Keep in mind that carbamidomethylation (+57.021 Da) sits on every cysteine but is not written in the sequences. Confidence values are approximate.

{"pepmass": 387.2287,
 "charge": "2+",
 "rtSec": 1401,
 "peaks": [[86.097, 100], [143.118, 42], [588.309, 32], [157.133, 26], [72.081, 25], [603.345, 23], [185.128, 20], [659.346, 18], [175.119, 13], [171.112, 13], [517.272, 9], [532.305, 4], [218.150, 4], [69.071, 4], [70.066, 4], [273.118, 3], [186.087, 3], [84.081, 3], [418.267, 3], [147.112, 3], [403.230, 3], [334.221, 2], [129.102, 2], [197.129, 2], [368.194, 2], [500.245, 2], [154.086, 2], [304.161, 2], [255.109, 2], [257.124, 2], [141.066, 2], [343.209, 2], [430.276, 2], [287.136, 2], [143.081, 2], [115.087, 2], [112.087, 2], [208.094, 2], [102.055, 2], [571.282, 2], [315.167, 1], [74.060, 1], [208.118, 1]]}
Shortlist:
  AVANSLAK (very high)
Chemical formula: C33H60N10O11
Calculated monoisotopic mass: 772.4443 Da
Error: -1.9 ppm
Backbone bonds with an ion: 5 of 7
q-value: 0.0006
Source protein: AAA ATPase forming ring-shaped complexes (arc, A0A9R0NZF4)
Location: 259-266
Measured neutral mass: 772.443 Da
Residues the ladder does not order: A1-V2, S5-L6
Explained peaks: y1 = 147.11 | y2 = 218.15 | y4 = 418.27 | y5 = 532.31 | y6 = 603.35 | b2 = 171.11 | y1-H2O = 129.10 | a2 = 143.12 | int. LA-CO = 157.13 | int. LA = 185.13 | int. AN = 186.09 | int. ANS-H2O = 255.11 | int. ANS = 273.12 | int. NSL = 315.17 | immonium V = 72.08 | immonium K-NH3 = 84.08 | immonium L/I = 86.10

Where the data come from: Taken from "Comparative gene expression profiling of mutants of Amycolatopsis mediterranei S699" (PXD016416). The origin of the sample is Amycolatopsis mediterranei S699. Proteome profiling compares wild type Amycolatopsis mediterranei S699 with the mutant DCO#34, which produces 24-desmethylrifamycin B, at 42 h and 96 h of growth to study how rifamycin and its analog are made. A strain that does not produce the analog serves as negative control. Sample conditions: material: cells. Digestion was done with trypsin. Instrument: Q Exactive.